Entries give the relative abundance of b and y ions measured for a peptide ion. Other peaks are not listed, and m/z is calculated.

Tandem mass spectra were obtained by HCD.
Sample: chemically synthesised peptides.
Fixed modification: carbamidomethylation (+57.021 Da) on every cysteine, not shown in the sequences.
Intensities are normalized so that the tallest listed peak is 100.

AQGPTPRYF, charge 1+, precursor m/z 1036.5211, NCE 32
1) [582.303,87%] [y4+]
2) [708.379,100%] [b7+]
3) [780.404,34%] [y6+]
4) [837.425,35%] [y7+]

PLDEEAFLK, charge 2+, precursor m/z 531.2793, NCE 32
1) [147.113,66%] [y1+]
2) [211.144,73%] [b2+]
3) [260.197,26%] [y2+]
4) [326.171,24%] [b3+]
5) [407.265,11%] [y3+]
6) [455.214,6%] [b4+]
7) [478.302,13%] [y4+]
8) [482.753,4%] [y8++]
9) [584.256,10%] [b5+]
10) [607.345,14%] [y5+]
11) [655.293,12%] [b6+]
12) [736.388,18%] [y6+]
13) [802.362,9%] [b7+]
14) [851.415,100%] [y7+]
15) [964.499,55%] [y8+]

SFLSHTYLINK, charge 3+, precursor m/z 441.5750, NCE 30
1) [147.113,51%] [y1+]
2) [235.108,31%] [b2+]
3) [244.166,5%] [y4++]
4) [261.156,28%] [y2+]
5) [348.192,5%] [b3+]
6) [374.240,13%] [y3+]
7) [444.751,51%] [y7++]
8) [487.324,8%] [y4+]
9) [488.267,51%] [y8++]
10) [544.809,100%] [y9++]
11) [618.343,14%] [y10++]
12) [650.387,10%] [y5+]
13) [751.435,25%] [y6+]